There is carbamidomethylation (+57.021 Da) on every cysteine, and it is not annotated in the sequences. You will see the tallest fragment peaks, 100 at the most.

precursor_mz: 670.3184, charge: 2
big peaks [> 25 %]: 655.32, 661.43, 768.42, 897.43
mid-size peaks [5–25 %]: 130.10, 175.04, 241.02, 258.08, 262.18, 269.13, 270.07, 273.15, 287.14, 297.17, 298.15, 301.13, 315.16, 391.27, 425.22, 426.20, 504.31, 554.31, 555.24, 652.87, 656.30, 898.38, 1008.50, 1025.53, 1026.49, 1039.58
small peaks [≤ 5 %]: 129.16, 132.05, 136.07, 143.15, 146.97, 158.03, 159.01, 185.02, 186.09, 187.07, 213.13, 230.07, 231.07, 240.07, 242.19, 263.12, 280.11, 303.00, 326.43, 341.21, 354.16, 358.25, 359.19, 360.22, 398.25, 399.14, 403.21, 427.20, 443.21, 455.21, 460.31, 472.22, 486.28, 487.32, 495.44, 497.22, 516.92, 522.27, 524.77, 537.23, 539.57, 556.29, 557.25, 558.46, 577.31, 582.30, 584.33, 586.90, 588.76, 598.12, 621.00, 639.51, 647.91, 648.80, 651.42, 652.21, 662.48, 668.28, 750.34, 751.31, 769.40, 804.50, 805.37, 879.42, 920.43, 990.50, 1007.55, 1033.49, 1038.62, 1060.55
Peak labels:
y1 +R 175.04
y2 +S 262.18
y3 +E 391.27
y5 +TY 655.32
y6 +L 768.42
y7 +E 897.43
y8 +Q 1025.53
b2 +QW 315.16
b3 +Q 443.21
y4-NH3 537.23
y7-H2O 879.42
y8-H2O 1007.55
y8-NH3 1008.50
y8-H2O 2+ 504.31
b2-H2O 297.17
b3-H2O 425.22
b3-NH3 426.20
b8-H2O 1060.55
a2 287.14
y4 or b4-H2O 554.31
parent-H2O 2+ 661.43
Y immonium 136.07
b3-NH3 iso1 427.20
y5 iso1 656.30
y7 iso1 898.38
y8 iso1 1026.49
Interpretation: QWQELTYESR
Probability correct: 0.99
Mods: none
Molecular formula: C59H86N16O20
Calculated mass: 1338.6204 Da
Bonds covered: 7 of 9
Residues whose order the peaks leave open: Q1-W2, T6-Y7

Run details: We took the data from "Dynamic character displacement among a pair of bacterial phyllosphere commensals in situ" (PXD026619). Species listed for the study: Rhizobium sp. Leaf68 and Sphingomonas sp. Leaf257. Cleaved with trypsin. Fragmentation was carried out by HCD, with Orbitrap Fusion as the instrument. Expect fragment mass errors of up to 0.5 m/z.